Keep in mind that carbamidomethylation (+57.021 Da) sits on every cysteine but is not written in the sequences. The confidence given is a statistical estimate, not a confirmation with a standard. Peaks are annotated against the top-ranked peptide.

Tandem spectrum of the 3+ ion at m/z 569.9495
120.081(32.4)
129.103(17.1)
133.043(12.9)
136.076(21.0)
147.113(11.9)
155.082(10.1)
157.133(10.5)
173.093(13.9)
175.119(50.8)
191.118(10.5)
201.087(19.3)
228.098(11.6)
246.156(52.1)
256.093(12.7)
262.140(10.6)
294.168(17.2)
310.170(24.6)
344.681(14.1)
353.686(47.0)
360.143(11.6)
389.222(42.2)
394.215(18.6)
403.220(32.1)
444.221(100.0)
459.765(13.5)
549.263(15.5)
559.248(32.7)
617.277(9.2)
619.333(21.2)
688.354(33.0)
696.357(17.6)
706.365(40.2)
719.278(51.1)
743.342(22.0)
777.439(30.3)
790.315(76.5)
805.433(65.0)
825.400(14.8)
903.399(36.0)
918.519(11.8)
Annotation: 175.12 y1, 444.22 y4, 559.25 y5, 719.28 y6, 360.14 y6²⁺, 790.32 y7, 903.40 y8, 294.17 b2, 619.33 b5, 310.17 b5²⁺, 706.37 b6, 353.69 b6²⁺, 805.43 b7, 403.22 b7²⁺, 918.52 b8, 459.77 b8²⁺, 688.35 b6-H2O, 344.68 b6-H2O²⁺, 394.22 b7-H2O²⁺, 777.44 a7, 155.08 int GP, 133.04 imm. C(cam)
Best candidate: HRPLDSVLACDGPDR (prob. 99%)
PTMs: only the fixed ones
Error: +6.3 ppm
Explained intensity: 68%
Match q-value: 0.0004
Peptide ends: one end was not made by the enzyme

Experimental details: Sample conditions: material: dried whole insect powder. Peptides were generated by digestion with trypsin. Analysis was carried out on Q Exactive HF.